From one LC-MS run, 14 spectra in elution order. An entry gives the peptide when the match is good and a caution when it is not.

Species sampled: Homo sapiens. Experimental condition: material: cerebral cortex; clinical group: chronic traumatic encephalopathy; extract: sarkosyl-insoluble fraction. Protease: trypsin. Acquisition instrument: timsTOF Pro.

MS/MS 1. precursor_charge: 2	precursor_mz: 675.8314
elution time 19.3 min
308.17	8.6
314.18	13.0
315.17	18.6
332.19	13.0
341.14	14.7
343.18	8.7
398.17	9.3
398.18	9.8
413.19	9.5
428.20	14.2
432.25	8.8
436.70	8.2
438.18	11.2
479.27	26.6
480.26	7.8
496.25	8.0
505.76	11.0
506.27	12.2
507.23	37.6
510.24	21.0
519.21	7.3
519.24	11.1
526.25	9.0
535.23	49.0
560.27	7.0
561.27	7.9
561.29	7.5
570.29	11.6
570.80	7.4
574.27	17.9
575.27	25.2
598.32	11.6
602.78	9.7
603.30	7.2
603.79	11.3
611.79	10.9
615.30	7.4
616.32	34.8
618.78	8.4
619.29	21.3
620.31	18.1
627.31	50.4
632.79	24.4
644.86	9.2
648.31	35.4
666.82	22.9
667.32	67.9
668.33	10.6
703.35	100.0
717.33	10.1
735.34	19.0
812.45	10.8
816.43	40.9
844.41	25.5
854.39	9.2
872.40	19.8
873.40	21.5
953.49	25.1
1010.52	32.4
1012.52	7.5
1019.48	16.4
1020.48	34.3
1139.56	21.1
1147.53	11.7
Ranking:
1. PNEGHISHFQGK | 0.99
Mods: none
Organism: Homo sapiens
Measured neutral mass: 1349.648 Da
Cleavage: one end was not made by the enzyme
Peak labels:
703.35 y6+
667.32 precursor-NH3++
627.31 y11++
535.23 b5+
816.43 y7+
507.23 a5+
648.31 b6+
616.32 y5+
1010.52 y9+
479.27 y4+
844.41 a8+
953.49 y8+
666.82 precursor-H2O++
873.40 b8+ isotope
1139.56 y10+
510.24 b9++
872.40 b8+
735.34 b7+
315.17 y3-NH3+
620.31 a6+
574.27 b10++
1019.48 b9+
341.14 b3+
428.20 b8-NH3++
314.18 y3-H2O+
332.19 y3+
506.27 y9++ isotope
1147.53 b10+
570.29 y10++
438.18 int NEGH
505.76 y9++
717.33 b7-H2O+
602.78 b11++
413.19 int HFQ
398.17 b4+
854.39 b8-H2O+
308.17 int GHI
618.78 y11-NH3++
436.70 b8++
561.27 y10-H2O++

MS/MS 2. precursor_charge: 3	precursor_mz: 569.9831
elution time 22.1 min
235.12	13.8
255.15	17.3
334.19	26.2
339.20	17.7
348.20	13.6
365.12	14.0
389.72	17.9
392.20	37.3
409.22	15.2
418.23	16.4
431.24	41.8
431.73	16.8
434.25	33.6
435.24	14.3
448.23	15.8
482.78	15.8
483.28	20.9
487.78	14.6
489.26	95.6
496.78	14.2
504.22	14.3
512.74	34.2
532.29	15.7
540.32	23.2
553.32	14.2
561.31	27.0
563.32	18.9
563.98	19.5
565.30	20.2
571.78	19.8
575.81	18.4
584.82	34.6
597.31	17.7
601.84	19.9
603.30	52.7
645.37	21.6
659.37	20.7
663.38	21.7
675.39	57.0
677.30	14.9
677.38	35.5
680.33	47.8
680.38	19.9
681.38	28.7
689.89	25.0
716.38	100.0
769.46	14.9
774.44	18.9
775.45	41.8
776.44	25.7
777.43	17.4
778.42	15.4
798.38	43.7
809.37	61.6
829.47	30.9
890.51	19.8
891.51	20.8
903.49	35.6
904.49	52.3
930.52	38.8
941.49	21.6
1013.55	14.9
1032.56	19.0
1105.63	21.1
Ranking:
1. NSKPIHTTILNPHVH | 0.99
Mods: none
Measured neutral mass: 1706.927 Da
Cleavage: one end was not made by the enzyme
Peak labels:
716.38 y6+
489.26 y4+
603.30 y5+
431.24 b8-H2O++
930.52 y8+
392.20 y3+
677.38 b6+
584.82 y10++
829.47 y7+
681.38 y12-NH3++
334.19 int PHV
689.89 y12++
540.32 b5+
663.38 int PIHTTI
1105.63 b10+
659.37 b6-H2O+
601.84 b11-NH3++
563.98 precursor-H2O+++
575.81 y10-H2O++
389.72 b7++
339.20 b6++
255.15 y2+
431.73 b8-NH3++
448.23 int NPHV
778.42 b7+
409.22 b4-H2O+
1013.55 y9-H2O+
487.78 b9-H2O++
496.78 b9++
553.32 b10++
235.12 int PH
348.20 int PIH

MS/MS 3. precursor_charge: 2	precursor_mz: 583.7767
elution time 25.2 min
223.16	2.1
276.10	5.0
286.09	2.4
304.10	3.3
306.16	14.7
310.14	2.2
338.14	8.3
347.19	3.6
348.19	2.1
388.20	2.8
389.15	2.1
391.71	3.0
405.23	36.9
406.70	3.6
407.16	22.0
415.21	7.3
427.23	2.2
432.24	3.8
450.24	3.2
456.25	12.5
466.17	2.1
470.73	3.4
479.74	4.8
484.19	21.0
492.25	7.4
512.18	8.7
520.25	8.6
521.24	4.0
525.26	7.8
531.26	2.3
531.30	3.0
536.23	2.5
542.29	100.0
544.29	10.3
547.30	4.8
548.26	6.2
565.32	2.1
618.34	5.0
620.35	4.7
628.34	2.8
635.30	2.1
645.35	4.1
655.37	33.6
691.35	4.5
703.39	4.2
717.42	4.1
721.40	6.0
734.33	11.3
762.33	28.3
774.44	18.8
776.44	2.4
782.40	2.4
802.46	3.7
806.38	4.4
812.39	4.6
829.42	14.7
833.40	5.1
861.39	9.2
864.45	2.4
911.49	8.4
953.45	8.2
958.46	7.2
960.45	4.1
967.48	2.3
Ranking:
1. (pyro)-EPEC(pam)IHVMR | 0.75
Measured neutral mass: 1165.539 Da
Peak labels:
542.29 y4+
405.23 y3+
655.37 y5+
762.33 b6+
484.19 a4+
829.42 y6+
306.16 y2+
734.33 a6+
861.39 b7+
512.18 b4+
338.14 b3+
525.26 y4-NH3+
415.21 y6++
958.46 y7+
833.40 a7+
276.10 int EC(pam)-CO
479.74 y7++
812.39 y6-NH3+
406.70 y6-NH3++
470.73 y7-H2O++
304.10 int EC(pam)
388.20 y3-NH3+
286.09 int EC(pam)-H2O
310.14 a3+

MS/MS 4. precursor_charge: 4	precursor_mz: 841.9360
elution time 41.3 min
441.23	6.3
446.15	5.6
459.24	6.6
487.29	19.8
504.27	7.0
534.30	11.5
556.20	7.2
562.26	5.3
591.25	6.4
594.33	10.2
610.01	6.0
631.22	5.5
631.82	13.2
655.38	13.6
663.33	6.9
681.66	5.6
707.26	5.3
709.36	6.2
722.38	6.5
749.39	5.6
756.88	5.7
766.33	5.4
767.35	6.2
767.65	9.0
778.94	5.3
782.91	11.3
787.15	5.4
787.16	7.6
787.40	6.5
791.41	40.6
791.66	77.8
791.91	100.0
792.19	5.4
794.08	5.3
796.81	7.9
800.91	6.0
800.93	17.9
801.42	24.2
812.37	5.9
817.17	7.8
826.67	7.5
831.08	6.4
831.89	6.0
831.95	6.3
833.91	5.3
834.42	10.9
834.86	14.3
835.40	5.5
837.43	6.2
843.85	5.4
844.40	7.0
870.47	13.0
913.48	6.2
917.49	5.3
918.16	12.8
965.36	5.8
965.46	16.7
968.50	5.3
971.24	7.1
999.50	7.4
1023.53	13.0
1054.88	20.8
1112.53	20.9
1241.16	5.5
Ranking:
1. TTPAEN(deam)GVNHTTTLTPKPPSQALHSQPAPGSVK | 0.60
2. TTPAENGVN(deam)HTTTLTPKPPSQALHSQPAPGSVK | 0.10
Too few site-determining ions to place the modification firmly.
Measured neutral mass: 3363.715 Da
Peak labels, taking the likeliest candidate:
791.91 y16-H2O++
791.66 y31++++ isotope
791.41 y31++++
1054.88 y31+++
487.29 y5+
800.93 y16++
655.38 y7+
1023.53 b20++
870.47 y9+
534.30 y16+++
594.33 int PPSQAL
504.27 y10++
837.43 precursor-H2O++++
913.48 y18++
917.49 y27+++
562.26 b11++

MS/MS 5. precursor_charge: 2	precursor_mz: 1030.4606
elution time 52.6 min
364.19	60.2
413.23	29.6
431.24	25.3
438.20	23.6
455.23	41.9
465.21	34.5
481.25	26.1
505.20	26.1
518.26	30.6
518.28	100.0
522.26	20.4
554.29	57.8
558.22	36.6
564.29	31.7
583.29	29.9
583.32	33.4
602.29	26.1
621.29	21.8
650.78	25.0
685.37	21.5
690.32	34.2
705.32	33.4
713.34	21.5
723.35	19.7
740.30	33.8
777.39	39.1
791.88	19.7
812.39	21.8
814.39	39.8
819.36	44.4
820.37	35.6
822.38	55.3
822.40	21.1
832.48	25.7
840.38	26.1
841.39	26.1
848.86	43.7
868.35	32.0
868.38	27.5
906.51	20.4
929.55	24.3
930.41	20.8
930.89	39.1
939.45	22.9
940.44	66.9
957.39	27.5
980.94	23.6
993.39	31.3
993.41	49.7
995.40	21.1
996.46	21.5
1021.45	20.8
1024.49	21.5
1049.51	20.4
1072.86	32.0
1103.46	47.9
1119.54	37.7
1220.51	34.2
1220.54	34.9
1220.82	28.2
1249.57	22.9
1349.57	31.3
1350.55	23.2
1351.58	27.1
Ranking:
1. TVYFAEEVQC(pam)EGN(deam)SFHK | 0.98
Mods: propionamide on C10 and deamidation on N13
Organism: Homo sapiens
Measured neutral mass: 2058.907 Da
Peak labels:
518.28 y4+
364.19 b3+
822.38 b7-H2O+
993.41 y8+
1103.46 y9-H2O+
819.36 y7+
848.86 y14++
1220.54 y10+
690.32 y6+
564.29 b5-H2O+
1349.57 y11+
413.23 y3-H2O+
957.39 b16++
840.38 b7+
841.39 b7+ isotope
431.24 y3+
939.45 b8+
930.41 y15++
1021.45 precursor-H2O++
1049.51 b9-H2O+

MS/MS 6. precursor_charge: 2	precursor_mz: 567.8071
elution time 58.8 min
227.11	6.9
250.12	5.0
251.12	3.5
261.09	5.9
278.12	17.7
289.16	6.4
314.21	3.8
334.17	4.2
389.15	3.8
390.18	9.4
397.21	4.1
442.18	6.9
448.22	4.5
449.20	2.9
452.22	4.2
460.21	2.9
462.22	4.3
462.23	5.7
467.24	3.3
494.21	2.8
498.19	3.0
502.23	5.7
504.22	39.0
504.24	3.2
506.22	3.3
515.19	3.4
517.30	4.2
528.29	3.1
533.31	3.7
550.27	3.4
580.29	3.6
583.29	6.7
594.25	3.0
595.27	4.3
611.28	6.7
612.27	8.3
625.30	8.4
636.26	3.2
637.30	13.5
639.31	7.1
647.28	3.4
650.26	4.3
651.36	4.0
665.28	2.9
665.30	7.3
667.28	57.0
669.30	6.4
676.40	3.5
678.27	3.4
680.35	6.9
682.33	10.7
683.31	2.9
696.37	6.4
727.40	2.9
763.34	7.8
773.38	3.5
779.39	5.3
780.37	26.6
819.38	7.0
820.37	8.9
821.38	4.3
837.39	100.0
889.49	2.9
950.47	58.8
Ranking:
1. AIIGLYNYAH | 0.99
Mods: none
Organism: Homo sapiens
Measured neutral mass: 1133.600 Da
Cleavage: one end was not made by the enzyme
Peak labels:
837.39 y7+
950.47 y8+
667.28 y5+
504.22 y4+
780.37 y6+
278.12 int YN
390.18 y3+
820.37 y7-NH3+
763.34 y6-NH3+
227.11 y2+
250.12 int YN-CO
448.22 int GLYN
650.26 y5-NH3+
334.17 int GLY

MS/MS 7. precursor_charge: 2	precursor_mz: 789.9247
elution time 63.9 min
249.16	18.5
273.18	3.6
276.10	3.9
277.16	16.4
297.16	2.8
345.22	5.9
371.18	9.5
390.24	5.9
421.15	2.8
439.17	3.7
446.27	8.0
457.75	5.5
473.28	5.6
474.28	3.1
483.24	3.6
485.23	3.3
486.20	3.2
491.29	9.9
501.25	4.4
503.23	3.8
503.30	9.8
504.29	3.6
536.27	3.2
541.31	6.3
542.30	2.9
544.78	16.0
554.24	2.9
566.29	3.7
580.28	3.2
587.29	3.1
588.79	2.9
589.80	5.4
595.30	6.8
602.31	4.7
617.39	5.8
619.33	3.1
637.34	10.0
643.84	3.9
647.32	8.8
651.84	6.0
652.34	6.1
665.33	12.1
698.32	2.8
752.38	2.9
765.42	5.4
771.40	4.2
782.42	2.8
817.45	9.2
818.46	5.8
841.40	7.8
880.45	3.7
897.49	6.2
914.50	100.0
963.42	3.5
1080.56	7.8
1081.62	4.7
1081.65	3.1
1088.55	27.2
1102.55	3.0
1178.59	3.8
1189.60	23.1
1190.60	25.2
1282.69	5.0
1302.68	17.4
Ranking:
1. YILTC(pam)PSNLGTGLR | 0.99
Mods: propionamide on C5
Measured neutral mass: 1577.835 Da
Cleavage: one end was not made by the enzyme
Peak labels:
914.50 y9+
1088.55 y10+
1190.60 y11+ isotope
1189.60 y11+
249.16 a2+
1302.68 y12+
277.16 b2+
544.78 y10++
665.33 b5+
637.34 a5+
491.29 b4+
503.30 y5+
817.45 y8+
647.32 b5-H2O+
446.27 y4+
595.30 y11++
897.49 y9-NH3+
652.34 y12++ isotope
651.84 y12++
345.22 y3+
390.24 b3+
473.28 b4-H2O+
457.75 y9++
276.10 int TC(pam)
536.27 y10-NH3++

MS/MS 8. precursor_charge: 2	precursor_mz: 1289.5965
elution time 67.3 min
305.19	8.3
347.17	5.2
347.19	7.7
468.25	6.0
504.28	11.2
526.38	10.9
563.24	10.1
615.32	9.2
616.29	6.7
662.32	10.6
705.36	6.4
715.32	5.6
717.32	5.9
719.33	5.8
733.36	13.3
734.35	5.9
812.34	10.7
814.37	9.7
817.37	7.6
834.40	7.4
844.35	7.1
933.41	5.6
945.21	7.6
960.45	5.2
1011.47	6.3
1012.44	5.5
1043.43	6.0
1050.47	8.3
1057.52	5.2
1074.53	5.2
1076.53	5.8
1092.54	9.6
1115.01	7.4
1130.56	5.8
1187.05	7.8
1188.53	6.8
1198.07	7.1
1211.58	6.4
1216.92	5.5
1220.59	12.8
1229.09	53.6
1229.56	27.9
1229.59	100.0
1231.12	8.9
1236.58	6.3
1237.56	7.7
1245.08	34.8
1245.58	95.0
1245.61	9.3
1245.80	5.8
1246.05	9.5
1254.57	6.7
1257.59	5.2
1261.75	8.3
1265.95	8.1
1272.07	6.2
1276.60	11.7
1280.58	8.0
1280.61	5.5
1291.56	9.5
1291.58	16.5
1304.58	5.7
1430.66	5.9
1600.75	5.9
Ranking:
1. QAFTDVATGSLGQGLGAAC(pam)GM(diox)AYTGK | 0.35
Measured neutral mass: 2577.178 Da
Peak labels:
1245.58 y12+
733.36 b7+
1276.60 b13+
662.32 b6+
563.24 b5+
1280.58 precursor-H2O++
817.37 b8-NH3+
834.40 b8+
705.36 a7+
468.25 y4+
1430.66 y14+
1600.75 y16+
1130.56 b12-H2O+
960.45 b10-H2O+
1074.53 b11-NH3+
347.17 b3+

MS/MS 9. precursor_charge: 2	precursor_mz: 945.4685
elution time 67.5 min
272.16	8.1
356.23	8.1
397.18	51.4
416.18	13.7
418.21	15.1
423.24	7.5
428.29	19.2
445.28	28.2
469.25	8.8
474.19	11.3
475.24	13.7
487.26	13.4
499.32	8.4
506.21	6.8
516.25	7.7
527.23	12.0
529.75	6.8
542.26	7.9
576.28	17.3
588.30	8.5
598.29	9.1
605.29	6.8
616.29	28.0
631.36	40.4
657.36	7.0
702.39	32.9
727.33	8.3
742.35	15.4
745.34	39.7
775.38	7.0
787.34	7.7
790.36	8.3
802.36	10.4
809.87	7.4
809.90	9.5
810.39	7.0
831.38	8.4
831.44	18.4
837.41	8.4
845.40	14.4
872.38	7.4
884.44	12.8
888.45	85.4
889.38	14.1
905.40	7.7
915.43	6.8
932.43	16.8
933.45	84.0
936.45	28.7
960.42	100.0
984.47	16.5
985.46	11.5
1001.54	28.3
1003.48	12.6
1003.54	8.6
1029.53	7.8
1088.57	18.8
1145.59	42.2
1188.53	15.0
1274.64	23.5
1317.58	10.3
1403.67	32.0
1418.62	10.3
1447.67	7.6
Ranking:
1. SLASQEEGSLGEAWAQVK | 0.99
Mods: none
Organism: Homo sapiens
Measured neutral mass: 1888.922 Da
Cleavage: one end was not made by the enzyme
Peak labels:
888.45 y8+
1145.59 y11+
631.36 y5+
745.34 b7+
702.39 y6+
1403.67 y13+
936.45 precursor-H2O++
1001.54 y9+
445.28 y4+
616.29 b6+
1274.64 y12+
1088.57 y10+
831.44 y7+
984.47 b10-H2O+
1188.53 b12+
845.40 y16++
889.38 b9+
416.18 int ASQE
487.26 b5+
985.46 b10-NH3+
802.36 b8+
809.90 y15++
598.29 b6-H2O+
469.25 b5-H2O+
588.30 a6+
727.33 b7-H2O+
272.16 b3+
356.23 y3-H2O+
872.38 b9-NH3+

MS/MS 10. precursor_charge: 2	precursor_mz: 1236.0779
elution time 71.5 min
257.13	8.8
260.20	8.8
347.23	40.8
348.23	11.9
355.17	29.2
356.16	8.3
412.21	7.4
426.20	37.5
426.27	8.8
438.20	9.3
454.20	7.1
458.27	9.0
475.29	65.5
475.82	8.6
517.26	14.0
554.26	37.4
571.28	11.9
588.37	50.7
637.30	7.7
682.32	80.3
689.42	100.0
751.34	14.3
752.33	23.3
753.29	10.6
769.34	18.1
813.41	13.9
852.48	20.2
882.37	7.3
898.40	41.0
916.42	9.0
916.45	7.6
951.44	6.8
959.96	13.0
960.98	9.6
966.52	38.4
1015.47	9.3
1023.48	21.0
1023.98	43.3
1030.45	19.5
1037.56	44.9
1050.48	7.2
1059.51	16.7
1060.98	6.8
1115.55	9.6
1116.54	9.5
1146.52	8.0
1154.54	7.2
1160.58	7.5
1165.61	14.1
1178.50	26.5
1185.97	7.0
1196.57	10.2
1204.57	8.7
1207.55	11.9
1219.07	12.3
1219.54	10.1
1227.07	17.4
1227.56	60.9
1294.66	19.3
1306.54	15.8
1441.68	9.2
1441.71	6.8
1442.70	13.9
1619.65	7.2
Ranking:
1. (fo)-DNLAQQSFNMEQANYTIQSLK | 0.55
2. DNLAQQS(fo)FNMEQANYTIQSLK | 0.15
Too few site-determining ions to place the modification firmly.
Measured neutral mass: 2470.141 Da
Peak labels, taking the likeliest candidate:
689.42 y6+
475.29 y4+
1227.56 precursor-NH3++
588.37 y5+
1037.56 y9+
347.23 y3+
966.52 y8+
852.48 y7+
1294.66 y11+
1227.07 precursor-H2O++
1306.54 b11+
1165.61 y10+
1015.47 y17++
458.27 y4-NH3+
260.20 y2+
1619.65 b14+

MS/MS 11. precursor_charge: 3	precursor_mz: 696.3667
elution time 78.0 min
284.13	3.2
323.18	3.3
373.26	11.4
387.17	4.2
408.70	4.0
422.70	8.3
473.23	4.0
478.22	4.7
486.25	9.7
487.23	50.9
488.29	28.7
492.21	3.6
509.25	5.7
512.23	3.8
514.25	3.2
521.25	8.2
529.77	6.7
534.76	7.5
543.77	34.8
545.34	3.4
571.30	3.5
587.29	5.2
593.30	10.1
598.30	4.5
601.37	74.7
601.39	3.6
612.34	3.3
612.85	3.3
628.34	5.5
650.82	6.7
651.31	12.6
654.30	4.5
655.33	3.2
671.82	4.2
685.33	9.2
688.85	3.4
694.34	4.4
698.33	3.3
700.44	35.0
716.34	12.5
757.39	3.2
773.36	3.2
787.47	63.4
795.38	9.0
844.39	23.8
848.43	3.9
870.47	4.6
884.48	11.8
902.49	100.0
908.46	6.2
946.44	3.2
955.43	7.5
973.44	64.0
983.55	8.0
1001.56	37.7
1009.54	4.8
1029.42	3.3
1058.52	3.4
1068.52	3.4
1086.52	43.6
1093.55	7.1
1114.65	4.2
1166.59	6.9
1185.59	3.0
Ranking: none found
Measured neutral mass: 2086.078 Da

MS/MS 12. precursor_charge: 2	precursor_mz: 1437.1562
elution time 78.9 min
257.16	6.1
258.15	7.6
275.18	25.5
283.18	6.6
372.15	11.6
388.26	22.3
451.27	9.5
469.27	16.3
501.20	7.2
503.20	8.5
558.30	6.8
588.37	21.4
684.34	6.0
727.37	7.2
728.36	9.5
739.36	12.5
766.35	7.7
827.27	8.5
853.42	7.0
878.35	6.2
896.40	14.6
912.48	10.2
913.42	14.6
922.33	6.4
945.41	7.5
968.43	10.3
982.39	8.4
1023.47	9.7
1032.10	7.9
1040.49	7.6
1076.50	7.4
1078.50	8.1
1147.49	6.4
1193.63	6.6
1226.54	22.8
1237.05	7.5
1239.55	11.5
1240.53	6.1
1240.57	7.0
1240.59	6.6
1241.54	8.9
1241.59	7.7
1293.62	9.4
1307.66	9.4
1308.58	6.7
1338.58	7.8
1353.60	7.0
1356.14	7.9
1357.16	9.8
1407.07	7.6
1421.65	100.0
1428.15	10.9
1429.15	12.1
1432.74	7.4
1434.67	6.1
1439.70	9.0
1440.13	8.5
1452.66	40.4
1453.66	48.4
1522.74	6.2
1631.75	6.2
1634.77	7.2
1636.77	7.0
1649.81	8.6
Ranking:
1. LLNQEEGEYYNVPVADADNC(triox)SLLQK | 0.90
Mods: trioxidation on C20
Organism: Homo sapiens
Measured neutral mass: 2872.298 Da
Peak labels:
1421.65 y13+
1453.66 b12+ isotope
1452.66 b12+
275.18 y2+
388.26 y3+
588.37 y5+
469.27 b4+
896.40 b8-NH3+
913.42 b8+
739.36 y6+
372.15 int NQE
1239.55 b10+
1428.15 precursor-H2O++
968.43 y8+
451.27 b4-H2O+
258.15 y2-NH3+
1076.50 b9+
727.37 b6+
1634.77 y15+
853.42 y7+
1353.60 b11+
1631.75 b14-NH3+
257.16 y2-H2O+
1434.67 b12-H2O+

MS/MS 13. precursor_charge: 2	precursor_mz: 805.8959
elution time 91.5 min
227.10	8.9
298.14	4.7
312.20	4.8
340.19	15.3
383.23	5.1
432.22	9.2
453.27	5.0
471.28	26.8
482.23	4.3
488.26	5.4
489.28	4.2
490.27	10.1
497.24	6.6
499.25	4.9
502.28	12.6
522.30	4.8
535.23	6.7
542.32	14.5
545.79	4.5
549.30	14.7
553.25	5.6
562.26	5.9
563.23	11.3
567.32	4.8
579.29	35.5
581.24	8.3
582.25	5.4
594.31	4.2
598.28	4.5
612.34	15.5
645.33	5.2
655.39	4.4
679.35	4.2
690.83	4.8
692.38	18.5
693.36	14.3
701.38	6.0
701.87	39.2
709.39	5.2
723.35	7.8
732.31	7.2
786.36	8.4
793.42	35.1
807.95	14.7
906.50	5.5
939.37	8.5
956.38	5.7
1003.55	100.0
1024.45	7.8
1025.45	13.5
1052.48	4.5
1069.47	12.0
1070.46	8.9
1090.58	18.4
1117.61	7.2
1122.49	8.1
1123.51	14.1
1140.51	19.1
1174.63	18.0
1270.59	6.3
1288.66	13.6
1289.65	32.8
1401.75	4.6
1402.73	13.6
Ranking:
1. TFC(pam)GTPDYIAPEII | 0.75
2. TFC(pam)GTPDYIAPEIL | 0.15
The sequence fits with Ile and with Leu.
Measured neutral mass: 1609.777 Da
Peak labels, taking the likeliest candidate:
471.28 y4+
1140.51 b10+
542.32 y5+
1069.47 b9+
563.23 b5-H2O+
581.24 b5+
1122.49 b10-H2O+
956.38 b8+
553.25 a5+
453.27 y4-H2O+

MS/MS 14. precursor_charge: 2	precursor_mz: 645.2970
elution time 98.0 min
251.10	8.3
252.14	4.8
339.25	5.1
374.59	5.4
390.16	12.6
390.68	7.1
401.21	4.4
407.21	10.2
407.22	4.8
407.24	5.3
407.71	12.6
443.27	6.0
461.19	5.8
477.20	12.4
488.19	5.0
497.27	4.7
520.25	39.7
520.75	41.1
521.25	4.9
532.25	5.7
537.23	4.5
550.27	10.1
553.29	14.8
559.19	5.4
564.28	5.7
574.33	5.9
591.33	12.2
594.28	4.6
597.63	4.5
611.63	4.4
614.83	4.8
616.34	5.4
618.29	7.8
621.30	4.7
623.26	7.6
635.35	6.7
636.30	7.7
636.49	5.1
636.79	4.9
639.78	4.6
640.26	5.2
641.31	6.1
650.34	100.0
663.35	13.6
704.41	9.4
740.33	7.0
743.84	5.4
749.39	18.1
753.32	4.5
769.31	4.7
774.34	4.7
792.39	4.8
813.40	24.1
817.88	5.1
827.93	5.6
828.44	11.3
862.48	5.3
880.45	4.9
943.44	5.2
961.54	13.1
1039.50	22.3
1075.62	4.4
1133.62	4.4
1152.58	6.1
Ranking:
1. YSPEYPGPSHR | 0.55
Measured neutral mass: 1288.579 Da
Peak labels:
650.34 y6+
520.75 y9++ isotope
520.25 y9++
813.40 y7+
1039.50 y9+
553.29 y5+
390.16 int PEY
477.20 b4+
407.21 y7++
251.10 b2+
636.30 precursor-H2O++
640.26 b5+
636.79 precursor-NH3++
252.14 int PGP